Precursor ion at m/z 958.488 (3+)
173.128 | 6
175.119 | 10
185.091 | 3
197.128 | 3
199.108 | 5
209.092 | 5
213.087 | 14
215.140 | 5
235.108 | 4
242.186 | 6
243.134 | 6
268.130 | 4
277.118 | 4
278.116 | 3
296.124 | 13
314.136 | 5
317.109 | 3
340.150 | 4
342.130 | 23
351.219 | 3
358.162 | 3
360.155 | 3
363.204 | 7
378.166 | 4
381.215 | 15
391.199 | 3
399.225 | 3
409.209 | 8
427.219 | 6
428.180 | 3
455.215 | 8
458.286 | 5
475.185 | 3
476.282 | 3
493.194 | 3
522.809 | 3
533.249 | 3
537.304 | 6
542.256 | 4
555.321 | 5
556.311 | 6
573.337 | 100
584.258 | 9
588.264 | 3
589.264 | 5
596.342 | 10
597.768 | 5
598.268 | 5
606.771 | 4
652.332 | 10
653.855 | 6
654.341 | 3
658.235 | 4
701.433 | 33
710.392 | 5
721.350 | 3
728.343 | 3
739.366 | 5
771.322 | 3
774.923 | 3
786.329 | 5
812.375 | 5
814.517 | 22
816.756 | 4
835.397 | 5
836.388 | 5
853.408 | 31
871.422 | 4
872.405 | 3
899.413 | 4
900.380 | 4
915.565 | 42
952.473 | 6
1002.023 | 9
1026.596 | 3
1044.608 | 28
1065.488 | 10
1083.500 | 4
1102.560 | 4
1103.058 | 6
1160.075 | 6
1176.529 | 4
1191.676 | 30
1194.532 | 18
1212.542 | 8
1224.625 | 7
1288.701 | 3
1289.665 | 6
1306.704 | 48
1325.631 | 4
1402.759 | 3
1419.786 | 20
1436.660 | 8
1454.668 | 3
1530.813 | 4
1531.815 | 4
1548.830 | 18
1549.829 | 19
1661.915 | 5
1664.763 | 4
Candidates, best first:
1. EPSLKN[Deamidated]SNPDEIEIDFETLKPSTLR, 0.75
2. EPSLKNSN[Deamidated]PDEIEIDFETLKPSTLR, 0.25
Observed mass: 2872.442 Da
Annotated peaks (top candidate): 573.337 -> y5+; 1306.704 -> y11+; 915.565 -> y8+; 701.433 -> y6+; 853.408 -> b8-H2O+; 1191.676 -> y10+; 1044.608 -> y9+; 342.130 -> int. PDE; 814.517 -> y7+; 1419.786 -> y12+; 1549.829 -> y13+ M+1; 1548.830 -> y13+; 1194.532 -> b11-H2O+; 213.087 -> int. PD; 296.124 -> b3-H2O+; 175.119 -> y1+; 652.332 -> b6-H2O+; 1065.488 -> b10-H2O+; 596.342 -> y10++; 584.258 -> int. PDEIE; 1002.023 -> y17++; 409.209 -> b4-H2O+; 1212.542 -> b11+; 455.215 -> int. PDEI; 1436.660 -> b13-H2O+; 427.219 -> b4+; 242.186 -> int. LK; 243.134 -> int. EI; 1103.058 -> y19++ M+1; 1160.075 -> y20++; 537.304 -> b5-H2O+; 556.311 -> y5-NH3+; 653.855 -> y11++; 458.286 -> y8++; 739.366 -> b7-H2O+; 199.108 -> a2+; 598.268 -> b11-H2O++ M+1; 1661.915 -> y14+; 710.392 -> y12++; 215.140 -> int. TL; 314.136 -> b3+; 209.092 -> b2-H2O+; 597.768 -> b11-H2O++; 1531.815 -> y13-NH3+; 871.422 -> b8+; 1325.631 -> b12+; 277.118 -> int. FE; 1083.500 -> b10+; 378.166 -> int. FET; 606.771 -> b11++; 1664.763 -> b15-H2O+; 1102.560 -> y19++; 340.150 -> int. DEI-H2O; 1530.813 -> y13-H2O+; 542.256 -> b10++; 493.194 -> int. DFET; 774.923 -> y13++; 1454.668 -> b13+; 351.219 -> y6++; 358.162 -> int. DEI; 1288.701 -> y11-H2O+; 1026.596 -> y9-H2O+; 522.809 -> y9++; 533.249 -> b10-H2O++; 1402.759 -> y12-NH3+; 197.128 -> int. TL-H2O; 360.155 -> int. FET-H2O; 317.109 -> int. N[Deamidated]SN; 185.091 -> int. PS; 476.282 -> y4+; 399.225 -> a4+

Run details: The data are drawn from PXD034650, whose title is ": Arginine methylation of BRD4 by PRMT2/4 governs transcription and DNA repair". Species sampled: Homo sapiens. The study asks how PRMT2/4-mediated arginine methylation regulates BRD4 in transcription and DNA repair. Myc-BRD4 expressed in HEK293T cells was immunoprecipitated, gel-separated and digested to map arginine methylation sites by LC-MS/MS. The sample: strain: HEK293T; material: Myc-BRD4 immunoprecipitate gel band; genotype: overexpression of Myc-BRD4. The peptides result from digestion with trypsin. The fragmentation method was HCD, and the measurements were made on Orbitrap Fusion Lumos.